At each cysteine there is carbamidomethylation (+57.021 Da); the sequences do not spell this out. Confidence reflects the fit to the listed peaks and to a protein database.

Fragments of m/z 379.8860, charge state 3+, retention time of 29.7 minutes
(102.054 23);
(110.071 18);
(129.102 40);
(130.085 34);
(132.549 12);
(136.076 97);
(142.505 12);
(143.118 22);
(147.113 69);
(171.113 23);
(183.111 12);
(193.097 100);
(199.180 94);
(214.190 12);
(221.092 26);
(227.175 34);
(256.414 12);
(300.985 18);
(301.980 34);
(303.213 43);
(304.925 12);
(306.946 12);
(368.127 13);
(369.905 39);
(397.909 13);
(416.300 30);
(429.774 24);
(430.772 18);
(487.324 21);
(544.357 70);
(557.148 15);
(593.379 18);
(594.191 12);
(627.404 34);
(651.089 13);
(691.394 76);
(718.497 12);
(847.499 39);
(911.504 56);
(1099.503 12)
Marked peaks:
- 147.113: y1 +K
- 303.213: y2 +R
- 416.300: y3 +L
- 544.357: y4 +Q
- 691.394: y5 +M(+15.99)
- 227.175: b2 +IL
- 129.102: y1-H2O
- 130.085: y1-NH3
- 199.180: a2
- 143.118: LG-CO internal
- 171.113: LG internal
- 193.097: GY-CO internal
- 221.092: GY internal
- 368.127: GYM(+15.99) internal
- 136.076: Imm-Y
Sequence: ILGYM(+15.99)QLRK
Confidence: high, 99%
Alternatives: n/a
Mods: oxidation on M5; Molecular formula: C51H88N14O13S; Protein's organism: Homo sapiens; Precursor neutral mass: 1136.636 Da; Stretches of unproven order: G3-Y4

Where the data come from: Sample species: Homo sapiens. Proteins were cut into peptides with trypsin. Acquired with HCD fragmentation.